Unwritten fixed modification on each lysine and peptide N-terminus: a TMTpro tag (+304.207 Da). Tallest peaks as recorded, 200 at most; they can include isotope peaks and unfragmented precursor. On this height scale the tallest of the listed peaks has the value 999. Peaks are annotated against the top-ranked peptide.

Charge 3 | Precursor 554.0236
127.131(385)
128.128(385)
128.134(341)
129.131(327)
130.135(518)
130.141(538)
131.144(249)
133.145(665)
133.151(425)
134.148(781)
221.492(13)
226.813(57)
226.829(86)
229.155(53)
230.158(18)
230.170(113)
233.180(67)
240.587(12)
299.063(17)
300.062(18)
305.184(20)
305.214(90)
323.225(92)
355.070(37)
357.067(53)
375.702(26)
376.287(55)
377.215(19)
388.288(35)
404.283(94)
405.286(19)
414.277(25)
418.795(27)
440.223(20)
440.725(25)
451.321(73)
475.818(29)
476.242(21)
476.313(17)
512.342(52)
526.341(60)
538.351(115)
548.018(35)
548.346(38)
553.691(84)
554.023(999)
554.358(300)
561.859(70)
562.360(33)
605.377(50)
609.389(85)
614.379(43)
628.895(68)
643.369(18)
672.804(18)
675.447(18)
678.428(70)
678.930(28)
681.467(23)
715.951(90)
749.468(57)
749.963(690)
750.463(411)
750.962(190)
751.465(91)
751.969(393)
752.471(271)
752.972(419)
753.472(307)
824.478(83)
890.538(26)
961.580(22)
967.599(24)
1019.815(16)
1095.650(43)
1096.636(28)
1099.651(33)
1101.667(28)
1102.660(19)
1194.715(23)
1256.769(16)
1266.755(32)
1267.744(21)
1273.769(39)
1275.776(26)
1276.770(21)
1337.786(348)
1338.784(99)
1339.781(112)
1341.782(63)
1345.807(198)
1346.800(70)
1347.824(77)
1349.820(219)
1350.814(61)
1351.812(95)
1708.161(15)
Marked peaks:
ion	m/z
y_1+ +K	451.321
y_2+ +S	538.351
y_3+ +A	609.389
y_5+ +NT	824.478
y_6++ +K	628.895
b_1+ +V	404.283
b_2++ +K	418.795
b_3++ +N	475.818
b_4++ +T	526.341
b_5++ +A	561.859
b_6++ +S	605.377
a_1+	376.287
prec-H2O+++	548.018
prec-NH3+++	548.346
prec+++	554.023
intact tag	305.214
reporter	127.131
reporter	128.128
reporter	128.134
reporter	129.131
reporter	130.135
reporter	130.141
reporter	131.144
reporter	133.145
reporter	133.151
reporter	134.148
b_1+ isotope	405.286
prec+++ isotope	554.358
b_5++ isotope	562.360
Ranking: {"VKNTASK": 0.99}
Chemical formula: C55[13C]21H133N13[15N]6O20
Theoretical neutral mass: 1659.0501 Da
Error: -0.7 ppm
Backbone bonds with an ion: 6 of 6
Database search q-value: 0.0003
Residues the ladder does not order: none

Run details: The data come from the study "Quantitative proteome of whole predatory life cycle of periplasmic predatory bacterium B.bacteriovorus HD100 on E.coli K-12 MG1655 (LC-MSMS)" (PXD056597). Sampled organism(s): Bdellovibrio bacteriovorus HD100. Recorded for this sample: strain: HD100 and K-12 MG1655; material: cell pellet; genotype: wild type; medium: Ca/HEPES buffer. Protease used: trypsin. The mass spectrometer was Orbitrap Fusion Lumos.